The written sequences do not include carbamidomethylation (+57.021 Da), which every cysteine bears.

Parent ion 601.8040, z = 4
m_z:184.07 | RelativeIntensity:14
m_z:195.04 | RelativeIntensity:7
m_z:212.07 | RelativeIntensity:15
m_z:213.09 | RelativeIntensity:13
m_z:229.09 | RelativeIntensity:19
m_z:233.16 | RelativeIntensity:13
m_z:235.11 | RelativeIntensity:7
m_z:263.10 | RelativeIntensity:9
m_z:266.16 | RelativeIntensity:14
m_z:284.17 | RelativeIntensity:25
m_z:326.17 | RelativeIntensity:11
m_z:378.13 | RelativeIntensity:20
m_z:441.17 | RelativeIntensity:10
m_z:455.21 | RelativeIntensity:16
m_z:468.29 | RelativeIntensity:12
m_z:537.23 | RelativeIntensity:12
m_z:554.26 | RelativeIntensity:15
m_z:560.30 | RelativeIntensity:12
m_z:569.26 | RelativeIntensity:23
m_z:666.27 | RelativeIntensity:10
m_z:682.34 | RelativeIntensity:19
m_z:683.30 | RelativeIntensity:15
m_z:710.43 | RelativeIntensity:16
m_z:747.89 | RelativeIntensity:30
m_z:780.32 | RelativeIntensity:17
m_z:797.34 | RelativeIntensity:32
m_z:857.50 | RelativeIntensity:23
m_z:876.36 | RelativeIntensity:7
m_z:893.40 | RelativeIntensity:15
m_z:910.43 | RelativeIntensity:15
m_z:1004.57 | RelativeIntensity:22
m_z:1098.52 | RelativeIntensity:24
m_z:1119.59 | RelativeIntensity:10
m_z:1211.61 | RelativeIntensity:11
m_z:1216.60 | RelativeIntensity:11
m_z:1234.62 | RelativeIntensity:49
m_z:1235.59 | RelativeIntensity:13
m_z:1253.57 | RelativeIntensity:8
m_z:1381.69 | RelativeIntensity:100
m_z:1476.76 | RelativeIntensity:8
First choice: NNPDLENLLFDDFFNKAIHK
Match probability: 0.99
Formula: C110H162N28O33
Error: +0.4 ppm
Explained intensity: 86%
Bond coverage: 14 of 19
Taxon: Sordaria macrospora
Measured neutral mass: 2403.187 Da
Residues whose order the peaks leave open: P3-D4, N15-K16, A17-I18, H19-K20
Peak annotations: [(212.07, "b2-NH3"), (213.09, "internal-PD"), (229.09, "b2"), (235.11, "internal-FD-CO"), (263.10, "internal-FD"), (266.16, "y2-H2O"), (284.17, "y2"), (326.17, "internal-PDL"), (378.13, "internal-FDD"), (441.17, "b4"), (455.21, "internal-PDLE"), (468.29, "y4"), (537.23, "b5-NH3"), (554.26, "b5"), (560.30, "y9++"), (569.26, "internal-PDLEN"), (666.27, "b6-NH3"), (682.34, "y11-H2O++"), (683.30, "b6"), (710.43, "y6"), (747.89, "y12++"), (780.32, "b7-NH3"), (797.34, "b7"), (857.50, "y7"), (893.40, "b8-NH3"), (910.43, "b8"), (1004.57, "y8"), (1119.59, "y9"), (1216.60, "y10-H2O"), (1234.62, "y10"), (1381.69, "y11"), (1476.76, "y12-H2O")]

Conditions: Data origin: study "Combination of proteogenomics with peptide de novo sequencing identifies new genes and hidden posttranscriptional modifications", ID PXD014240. Origin (species): Sordaria macrospora. Sample details: strain: R19027 (wild type); genotype: wild type; genome: PRJNA391581; material: mycelium; time: 7 days; medium: BMM liquid medium; method: trypsin digestion, pH 8. Protease: trypsin.